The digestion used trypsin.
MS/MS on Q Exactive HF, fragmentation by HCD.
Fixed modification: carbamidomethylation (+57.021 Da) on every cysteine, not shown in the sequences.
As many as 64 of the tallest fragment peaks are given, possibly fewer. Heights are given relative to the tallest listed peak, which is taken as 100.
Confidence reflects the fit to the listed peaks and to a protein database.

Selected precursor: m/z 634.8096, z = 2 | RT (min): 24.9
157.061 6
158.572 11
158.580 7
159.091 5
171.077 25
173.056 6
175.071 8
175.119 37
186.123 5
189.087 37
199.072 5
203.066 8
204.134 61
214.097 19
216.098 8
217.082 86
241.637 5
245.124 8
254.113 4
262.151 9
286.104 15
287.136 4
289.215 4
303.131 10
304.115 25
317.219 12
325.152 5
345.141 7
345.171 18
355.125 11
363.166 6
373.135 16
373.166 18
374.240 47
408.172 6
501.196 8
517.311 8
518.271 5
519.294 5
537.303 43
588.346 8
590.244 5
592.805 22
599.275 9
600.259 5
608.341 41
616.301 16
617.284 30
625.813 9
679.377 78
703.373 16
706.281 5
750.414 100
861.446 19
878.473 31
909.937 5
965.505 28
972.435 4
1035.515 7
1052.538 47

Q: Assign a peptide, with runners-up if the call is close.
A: TDSSQAAAYGIGK
Estimated probability: 99%
Other possibilities: none found

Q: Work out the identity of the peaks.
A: 204.134 = y2, 317.219 = y3, 374.240 = y4, 537.303 = y5, 608.341 = y6, 679.377 = y7, 750.414 = y8, 878.473 = y9, 965.505 = y10, 1052.538 = y11, 217.082 = b2, 304.115 = b3, 590.244 = b6, 186.123 = y2-H2O, 861.446 = y9-NH3, 1035.515 = y11-NH3, 199.072 = b2-H2O, 286.104 = b3-H2O, 373.135 = b4-H2O, 501.196 = b5-H2O, 189.087 = a2, 157.061 = int(SS-H2O), 175.071 = int(SS), 203.066 = int(DS), 216.098 = int(SQ), 287.136 = int(SQA), 303.131 = int(SSQ), 363.166 = int(AAYG)

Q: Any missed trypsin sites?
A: Zero.